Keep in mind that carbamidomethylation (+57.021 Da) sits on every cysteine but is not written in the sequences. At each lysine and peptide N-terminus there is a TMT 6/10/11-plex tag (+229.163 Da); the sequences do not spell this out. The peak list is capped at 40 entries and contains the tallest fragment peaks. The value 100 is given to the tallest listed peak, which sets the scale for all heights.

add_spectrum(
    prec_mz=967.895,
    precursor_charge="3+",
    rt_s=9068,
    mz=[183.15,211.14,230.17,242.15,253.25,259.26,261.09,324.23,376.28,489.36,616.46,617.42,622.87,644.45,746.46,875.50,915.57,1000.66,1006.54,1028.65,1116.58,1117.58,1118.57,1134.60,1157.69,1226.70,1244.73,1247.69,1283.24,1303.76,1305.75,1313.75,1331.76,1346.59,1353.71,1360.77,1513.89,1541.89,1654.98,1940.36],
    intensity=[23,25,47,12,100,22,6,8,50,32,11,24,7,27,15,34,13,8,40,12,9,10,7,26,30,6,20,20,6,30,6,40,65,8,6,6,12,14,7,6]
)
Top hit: GKPSSIESSPIILQMEEQIK
Posterior probability: 99%
PTMs: only the fixed ones
Molecular formula: C120[13C]12H224N27[15N]3O39S
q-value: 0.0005
From protein: Superoxide dismutase, Cu-Zn family (MGAL_10B006249, A0A8B6H5V4)
Organism: Mytilus galloprovincialis
Peak assignments: PI-CO internal = 183.15, PI internal = 211.14, cleaved tag = 230.17, LQ internal = 242.15, ME internal = 261.09, PII internal = 324.23, y1+ = 376.28, y2+ = 489.36, a2+ = 616.46, y3+ = 617.42, b8++ = 622.87, b2+ = 644.45, y4+ = 746.46, y5+ = 875.50, b5+ = 915.57, a6+ = 1000.66, y6+ = 1006.54, b6+ = 1028.65, y7-H2O+ = 1116.58, y7-NH3+ = 1117.58, y7+ = 1134.60, b7+ = 1157.69, b8-H2O+ = 1226.70, b8+ = 1244.73, y8+ = 1247.69, a9+ = 1303.76, b9-H2O+ = 1313.75, b9+ = 1331.76, y9+ = 1360.77, a11+ = 1513.89, b11+ = 1541.89, b12+ = 1654.98

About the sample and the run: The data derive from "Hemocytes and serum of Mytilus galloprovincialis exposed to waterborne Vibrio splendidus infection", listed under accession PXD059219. organism=Mytilus galloprovincialis. Mediterranean mussels were challenged with waterborne Vibrio splendidus for 24 hours and hemolymph proteomes were compared with unchallenged controls. Hemocytes and serum were analysed separately, each as a TMT 10-plex of 5 control and 5 infected pools, fractionated into 8 high-pH fractions. Experimental condition: run type: fraction series; material: hemocytes; tmt mix: 5 control and 5 Vibrio splendidus infected pools; fraction: high pH fraction 6. Protein cleavage by trypsin. The experiment used LTQ Orbitrap Elite as its mass spectrometer.